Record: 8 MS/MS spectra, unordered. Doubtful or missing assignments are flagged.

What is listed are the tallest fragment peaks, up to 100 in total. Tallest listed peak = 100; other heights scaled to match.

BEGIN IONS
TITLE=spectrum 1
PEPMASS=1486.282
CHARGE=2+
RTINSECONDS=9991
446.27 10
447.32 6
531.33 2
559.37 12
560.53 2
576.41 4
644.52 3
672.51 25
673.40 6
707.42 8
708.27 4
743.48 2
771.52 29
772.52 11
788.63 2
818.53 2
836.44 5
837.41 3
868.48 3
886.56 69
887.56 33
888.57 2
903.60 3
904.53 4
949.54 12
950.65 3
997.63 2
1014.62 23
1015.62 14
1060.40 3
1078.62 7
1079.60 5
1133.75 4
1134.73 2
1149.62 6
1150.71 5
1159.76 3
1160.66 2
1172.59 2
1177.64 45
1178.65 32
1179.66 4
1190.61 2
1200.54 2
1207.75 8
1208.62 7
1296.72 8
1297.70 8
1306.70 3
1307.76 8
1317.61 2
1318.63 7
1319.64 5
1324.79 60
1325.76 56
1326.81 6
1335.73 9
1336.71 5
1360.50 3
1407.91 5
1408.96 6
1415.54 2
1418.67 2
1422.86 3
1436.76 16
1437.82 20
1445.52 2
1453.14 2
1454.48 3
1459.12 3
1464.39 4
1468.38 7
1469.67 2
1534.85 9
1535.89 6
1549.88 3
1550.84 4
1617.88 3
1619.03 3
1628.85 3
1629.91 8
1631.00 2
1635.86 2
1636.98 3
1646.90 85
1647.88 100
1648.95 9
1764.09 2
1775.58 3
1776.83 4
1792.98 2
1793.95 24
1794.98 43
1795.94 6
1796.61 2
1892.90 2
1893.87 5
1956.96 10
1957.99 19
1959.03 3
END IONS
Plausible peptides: {"[TMT6plex]-SELLVDQYFPLTQEELEMEAK[TMT6plex] as its M+1 isotope": "99%"}
Source protein: Perilipin-2 (Plin2, P43883) | Species: Mus musculus
Fragment assignments:
- b2, 446.27
- y2, 447.32
- a3, 531.33
- b3, 559.37
- b3 13C, 560.53
- y3, 576.41
- a4, 644.52
- b4, 672.51
- b4 13C, 673.40
- y4, 707.42
- y4 13C, 708.27
- a5, 743.48
- b5, 771.52
- b5 13C, 772.52
- y5-H2O, 818.53
- y5, 836.44
- y5 13C, 837.41
- b6-H2O, 868.48
- b6, 886.56
- b6 13C, 887.56
- y6, 949.54
- y6 13C, 950.65
- b7-NH3, 997.63
- b7, 1014.62
- b7 13C, 1015.62
- y7, 1078.62
- y7 13C, 1079.60
- a8, 1149.62
- b8-H2O, 1159.76
- b8, 1177.64
- b8 13C, 1178.65
- y8-NH3, 1190.61
- y8, 1207.75
- y8 13C, 1208.62
- a9, 1296.72
- b9-H2O, 1306.70
- b9-NH3, 1307.76
- y9-H2O, 1317.61
- y9-NH3, 1318.63
- y9-NH3 13C, 1319.64
- b9, 1324.79
- b9 13C, 1325.76
- y9, 1335.73
- y9 13C, 1336.71
- y10-H2O, 1418.67
- y10, 1436.76
- b11, 1534.85
- b11 13C, 1535.89
- y11, 1549.88
- b12-H2O, 1617.88
- y12-H2O, 1628.85
- y12-NH3, 1629.91
- y12-NH3 13C, 1631.00
- b12, 1635.86
- y12, 1646.90
- y12 13C, 1647.88
- b13, 1764.09
- y13, 1793.95
- y14, 1956.96

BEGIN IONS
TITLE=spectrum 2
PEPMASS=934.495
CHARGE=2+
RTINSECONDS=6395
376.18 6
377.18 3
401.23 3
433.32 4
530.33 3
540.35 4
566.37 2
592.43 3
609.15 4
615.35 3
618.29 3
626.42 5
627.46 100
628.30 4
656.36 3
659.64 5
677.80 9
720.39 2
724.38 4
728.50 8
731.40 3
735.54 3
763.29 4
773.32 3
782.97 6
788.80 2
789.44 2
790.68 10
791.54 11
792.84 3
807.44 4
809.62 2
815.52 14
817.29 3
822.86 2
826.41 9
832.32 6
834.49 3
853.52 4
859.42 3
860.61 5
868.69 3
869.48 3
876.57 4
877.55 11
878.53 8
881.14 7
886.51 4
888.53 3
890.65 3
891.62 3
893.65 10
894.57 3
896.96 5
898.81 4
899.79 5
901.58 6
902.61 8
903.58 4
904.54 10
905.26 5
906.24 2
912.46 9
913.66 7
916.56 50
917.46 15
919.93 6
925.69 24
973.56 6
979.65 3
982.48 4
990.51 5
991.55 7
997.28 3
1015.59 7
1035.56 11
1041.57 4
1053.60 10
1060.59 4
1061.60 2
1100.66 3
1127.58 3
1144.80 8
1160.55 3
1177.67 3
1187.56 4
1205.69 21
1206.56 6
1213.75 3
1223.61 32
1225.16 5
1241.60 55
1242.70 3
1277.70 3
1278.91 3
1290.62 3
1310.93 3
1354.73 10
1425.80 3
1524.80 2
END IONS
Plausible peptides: {"TDSPLPLEEASTPPGK[TMT6plex]": "99%"}
Source protein: Transmembrane protein 115 (Tmem115, Q9WUH1) | Species: Mus musculus
Fragment assignments:
- b4, 401.23
- y2, 433.32
- y3, 530.33
- y4, 627.46
- y4 13C, 628.30
- y11^2, 677.80
- b7, 724.38
- y5, 728.50
- y6, 815.52
- y14^2, 826.41
- b8, 853.52
- y7, 886.51
- prec-H2O^2, 925.69
- b9, 982.48
- y8, 1015.59
- b10-H2O, 1035.56
- b10, 1053.60
- y9-NH3, 1127.58
- y9, 1144.80
- b12-H2O, 1223.61
- b12, 1241.60
- b12 13C, 1242.70
- y11, 1354.73

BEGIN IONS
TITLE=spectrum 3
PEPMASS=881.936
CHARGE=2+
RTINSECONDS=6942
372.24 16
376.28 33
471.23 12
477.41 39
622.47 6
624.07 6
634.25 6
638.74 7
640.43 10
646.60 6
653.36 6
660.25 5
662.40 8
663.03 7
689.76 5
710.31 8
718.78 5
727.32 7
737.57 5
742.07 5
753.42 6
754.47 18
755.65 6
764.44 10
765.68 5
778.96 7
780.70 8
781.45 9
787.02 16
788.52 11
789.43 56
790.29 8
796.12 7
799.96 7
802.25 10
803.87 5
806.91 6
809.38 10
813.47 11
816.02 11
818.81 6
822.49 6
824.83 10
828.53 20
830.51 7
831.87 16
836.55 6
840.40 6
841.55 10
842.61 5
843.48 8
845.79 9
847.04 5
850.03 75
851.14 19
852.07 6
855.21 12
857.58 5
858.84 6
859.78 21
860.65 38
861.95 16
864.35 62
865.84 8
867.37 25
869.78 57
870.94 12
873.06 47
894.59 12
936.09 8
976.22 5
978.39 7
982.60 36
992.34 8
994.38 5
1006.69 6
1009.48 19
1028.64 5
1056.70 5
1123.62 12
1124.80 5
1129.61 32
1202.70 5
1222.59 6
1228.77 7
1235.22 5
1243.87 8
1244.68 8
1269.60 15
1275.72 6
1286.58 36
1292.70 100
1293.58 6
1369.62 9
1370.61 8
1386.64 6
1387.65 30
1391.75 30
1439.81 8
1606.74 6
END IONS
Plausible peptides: {"NAWVYM[Oxidation]LDNYTK[TMT6plex]": "99%"}
Source protein: Methylsterol monooxygenase 1 (Msmo1, Q9CRA4) | Species: Mus musculus
Fragment assignments:
- b3, 372.24
- y1, 376.28
- b4, 471.23
- y2, 477.41
- y3-H2O, 622.47
- b5, 634.25
- y3, 640.43
- a6, 753.42
- y4, 754.47
- y4 13C, 755.65
- b6-NH3, 764.44
- b6, 781.45
- y10^2, 789.43
- y11-H2O^2, 816.02
- prec-H2O^2, 873.06
- b7, 894.59
- y6, 982.60
- b8, 1009.48
- b9, 1123.62
- b9 13C, 1124.80
- y7, 1129.61
- b10-NH3, 1269.60
- y8-NH3, 1275.72
- b10, 1286.58
- y8, 1292.70
- y8 13C, 1293.58
- b11-H2O, 1369.62
- b11, 1387.65
- y9, 1391.75

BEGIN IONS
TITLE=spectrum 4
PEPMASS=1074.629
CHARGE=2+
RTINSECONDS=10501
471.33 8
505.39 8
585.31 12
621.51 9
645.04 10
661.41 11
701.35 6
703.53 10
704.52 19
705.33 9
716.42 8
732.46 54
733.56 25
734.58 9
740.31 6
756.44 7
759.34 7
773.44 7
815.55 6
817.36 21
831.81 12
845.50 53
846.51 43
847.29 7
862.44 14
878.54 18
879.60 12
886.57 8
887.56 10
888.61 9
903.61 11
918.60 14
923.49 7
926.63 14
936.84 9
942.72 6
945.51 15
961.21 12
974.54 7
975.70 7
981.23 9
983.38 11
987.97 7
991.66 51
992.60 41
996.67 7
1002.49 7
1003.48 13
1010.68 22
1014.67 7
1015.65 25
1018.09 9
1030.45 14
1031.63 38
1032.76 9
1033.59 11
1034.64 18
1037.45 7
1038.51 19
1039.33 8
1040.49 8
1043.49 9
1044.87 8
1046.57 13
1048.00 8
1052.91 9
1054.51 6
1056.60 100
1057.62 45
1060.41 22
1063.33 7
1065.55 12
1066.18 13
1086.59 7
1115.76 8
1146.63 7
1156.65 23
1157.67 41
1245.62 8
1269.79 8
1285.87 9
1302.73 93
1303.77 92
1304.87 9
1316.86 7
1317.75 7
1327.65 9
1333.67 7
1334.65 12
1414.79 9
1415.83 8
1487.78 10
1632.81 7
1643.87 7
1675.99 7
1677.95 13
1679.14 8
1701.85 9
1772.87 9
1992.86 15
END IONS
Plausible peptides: {"[TMT6plex]-QLNFIPVDLGSLSSAK[TMT6plex] as its M+1 isotope": "98%"}
Source protein: Metalloreductase STEAP2 (Steap2, Q8BWB6) | Species: Mus musculus
Fragment assignments:
- b2, 471.33
- b3, 585.31
- y4, 621.51
- a4, 704.52
- y5-H2O, 716.42
- b4, 732.46
- b4 13C, 733.56
- b5, 845.50
- y7, 878.54
- y7 13C, 879.60
- b6, 942.72
- y8-NH3, 974.54
- y8, 991.66
- y8 13C, 992.60
- b8, 1156.65
- b9, 1269.79
- y11, 1302.73
- y11 13C, 1303.77

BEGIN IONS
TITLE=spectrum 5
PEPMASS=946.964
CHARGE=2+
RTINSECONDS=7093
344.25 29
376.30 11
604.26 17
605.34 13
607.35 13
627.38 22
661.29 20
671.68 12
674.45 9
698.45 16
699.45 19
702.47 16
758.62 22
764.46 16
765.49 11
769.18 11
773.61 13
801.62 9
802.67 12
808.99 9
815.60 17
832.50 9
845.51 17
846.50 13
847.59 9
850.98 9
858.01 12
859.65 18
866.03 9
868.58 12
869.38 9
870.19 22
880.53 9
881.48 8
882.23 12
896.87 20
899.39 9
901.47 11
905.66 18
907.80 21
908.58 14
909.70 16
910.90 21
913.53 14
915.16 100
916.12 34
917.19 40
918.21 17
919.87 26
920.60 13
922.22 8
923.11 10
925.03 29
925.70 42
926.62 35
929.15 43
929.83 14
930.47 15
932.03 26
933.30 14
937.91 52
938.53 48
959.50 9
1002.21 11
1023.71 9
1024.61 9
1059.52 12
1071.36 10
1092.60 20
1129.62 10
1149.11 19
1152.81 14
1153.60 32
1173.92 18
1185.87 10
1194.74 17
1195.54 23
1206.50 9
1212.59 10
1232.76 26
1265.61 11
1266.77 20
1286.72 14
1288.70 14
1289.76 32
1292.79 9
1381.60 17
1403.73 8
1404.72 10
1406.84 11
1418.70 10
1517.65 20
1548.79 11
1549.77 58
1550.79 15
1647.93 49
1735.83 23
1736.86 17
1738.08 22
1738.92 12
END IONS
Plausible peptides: unknown

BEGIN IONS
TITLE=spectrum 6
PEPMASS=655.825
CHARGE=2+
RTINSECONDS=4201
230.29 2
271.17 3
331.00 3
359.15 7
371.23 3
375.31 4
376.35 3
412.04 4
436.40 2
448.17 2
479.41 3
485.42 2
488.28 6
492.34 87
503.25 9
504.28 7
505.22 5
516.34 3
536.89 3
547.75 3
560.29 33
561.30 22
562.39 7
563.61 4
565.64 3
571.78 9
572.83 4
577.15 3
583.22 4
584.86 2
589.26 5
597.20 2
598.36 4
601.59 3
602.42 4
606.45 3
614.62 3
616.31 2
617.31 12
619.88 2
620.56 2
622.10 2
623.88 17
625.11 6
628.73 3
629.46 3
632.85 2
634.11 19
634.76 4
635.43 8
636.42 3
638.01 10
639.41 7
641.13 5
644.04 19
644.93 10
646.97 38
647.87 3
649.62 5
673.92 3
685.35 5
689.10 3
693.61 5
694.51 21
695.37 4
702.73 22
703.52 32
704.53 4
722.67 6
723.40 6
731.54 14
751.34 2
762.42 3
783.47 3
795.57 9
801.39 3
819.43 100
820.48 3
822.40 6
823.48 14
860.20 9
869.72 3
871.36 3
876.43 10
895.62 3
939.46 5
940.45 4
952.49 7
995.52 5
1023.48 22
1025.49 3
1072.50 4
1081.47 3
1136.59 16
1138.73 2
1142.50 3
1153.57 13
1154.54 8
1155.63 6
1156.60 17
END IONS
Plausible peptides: {"[TMT6plex]-EEESDGFLR": "99%"}
Source protein: Transmembrane protein 59 (Tmem59, Q9QY73) | Species: Mus musculus
Fragment assignments:
- b2, 488.28
- y4, 492.34
- b3, 617.31
- prec-H2O^2, 646.97
- y6, 694.51
- y6 13C, 695.37
- b5-H2O, 801.39
- b5, 819.43
- b5 13C, 820.48
- y7, 823.48
- b6, 876.43
- y8, 952.49
- a7, 995.52
- b7, 1023.48
- b8, 1136.59

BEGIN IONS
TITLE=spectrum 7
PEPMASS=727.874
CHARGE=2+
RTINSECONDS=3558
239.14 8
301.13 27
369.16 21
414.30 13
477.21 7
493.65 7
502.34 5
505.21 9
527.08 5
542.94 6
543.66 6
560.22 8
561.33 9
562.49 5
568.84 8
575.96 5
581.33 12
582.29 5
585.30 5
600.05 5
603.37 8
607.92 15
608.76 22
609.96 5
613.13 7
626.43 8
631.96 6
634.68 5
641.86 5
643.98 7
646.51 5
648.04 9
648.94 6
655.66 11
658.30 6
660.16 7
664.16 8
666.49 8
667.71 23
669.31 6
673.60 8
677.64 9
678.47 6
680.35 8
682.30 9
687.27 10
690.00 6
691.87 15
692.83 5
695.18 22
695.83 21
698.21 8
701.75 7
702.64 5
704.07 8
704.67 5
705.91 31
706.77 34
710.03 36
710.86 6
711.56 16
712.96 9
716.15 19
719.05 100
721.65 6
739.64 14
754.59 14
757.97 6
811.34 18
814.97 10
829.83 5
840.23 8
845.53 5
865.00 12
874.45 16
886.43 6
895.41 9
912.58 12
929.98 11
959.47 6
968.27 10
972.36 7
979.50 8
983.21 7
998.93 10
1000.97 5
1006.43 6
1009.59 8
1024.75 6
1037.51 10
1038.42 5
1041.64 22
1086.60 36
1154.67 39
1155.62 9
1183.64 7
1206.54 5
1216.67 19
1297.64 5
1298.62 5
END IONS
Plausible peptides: {"YHIETGSGQLPPR": "99%"}
Source protein: Stalled ribosome sensor GCN1 (Gcn1, E9PVA8) | Species: Mus musculus
Fragment assignments:
- b2, 301.13
- y3, 369.16
- b3, 414.30
- b5-H2O, 626.43
- y12^2, 646.51
- y6, 667.71
- prec-H2O^2, 719.05
- y7, 754.59
- y8, 811.34
- b8, 845.53
- y9, 912.58
- y10, 1041.64
- b10, 1086.60
- y11, 1154.67
- y11 13C, 1155.62
- b11, 1183.64

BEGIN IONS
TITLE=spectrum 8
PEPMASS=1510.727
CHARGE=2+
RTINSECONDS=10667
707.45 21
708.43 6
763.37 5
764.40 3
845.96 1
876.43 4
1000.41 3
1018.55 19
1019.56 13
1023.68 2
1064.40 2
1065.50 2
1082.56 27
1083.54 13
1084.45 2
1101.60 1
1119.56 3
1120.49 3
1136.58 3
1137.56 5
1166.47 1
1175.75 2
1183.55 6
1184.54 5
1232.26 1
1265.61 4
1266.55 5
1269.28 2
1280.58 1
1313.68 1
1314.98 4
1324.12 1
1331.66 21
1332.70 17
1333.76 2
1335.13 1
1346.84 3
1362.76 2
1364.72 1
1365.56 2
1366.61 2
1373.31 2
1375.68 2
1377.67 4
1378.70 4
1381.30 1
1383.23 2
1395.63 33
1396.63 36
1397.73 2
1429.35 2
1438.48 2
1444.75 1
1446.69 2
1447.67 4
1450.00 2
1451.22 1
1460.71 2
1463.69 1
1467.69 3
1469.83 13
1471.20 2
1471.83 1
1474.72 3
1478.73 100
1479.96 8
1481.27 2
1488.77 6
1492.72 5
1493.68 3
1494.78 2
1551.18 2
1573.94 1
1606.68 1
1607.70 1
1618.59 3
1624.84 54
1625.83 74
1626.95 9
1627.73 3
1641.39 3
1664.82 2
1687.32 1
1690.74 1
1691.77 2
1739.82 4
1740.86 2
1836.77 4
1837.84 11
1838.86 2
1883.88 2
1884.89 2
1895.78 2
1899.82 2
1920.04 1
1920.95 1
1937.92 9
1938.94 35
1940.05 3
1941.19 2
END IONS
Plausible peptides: {"[TMT6plex]-GTFGDM[Oxidation]LDTPDPYVELFISTTPDSR as its M+1 isotope": "99%"}
Source protein: Cytosolic phospholipase A2 (Pla2g4a, P47713) | Species: Mus musculus
Fragment assignments:
- b5, 707.45
- b5 13C, 708.43
- y7, 763.37
- y8, 876.43
- b8, 1082.56
- b8 13C, 1083.54
- y10-NH3, 1119.56
- y10-NH3 13C, 1120.49
- y10, 1136.58
- b9, 1183.55
- b9 13C, 1184.54
- y11, 1265.61
- y12-H2O, 1346.84
- b11-H2O, 1377.67
- b11, 1395.63
- b12-H2O, 1474.72
- b12, 1492.72
- b12 13C, 1493.68
- y14, 1624.84
- y15, 1739.82
- y15 13C, 1740.86
- y16, 1836.77
- b15, 1883.88
- b15 13C, 1884.89
- y17, 1937.92

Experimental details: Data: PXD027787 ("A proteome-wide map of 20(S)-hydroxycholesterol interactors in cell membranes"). Material from Mus musculus was analysed. Sample conditions: strain: NIH3T3; material: cell lysate; extract: biotinylated 20(S)-hydroxycholesterol probe pulldown; method: TMT6plex labelling, real-time search. Digest: trypsin. Fragmentation mode: CID. The fragment scans are low resolution (about ±0.5 m/z).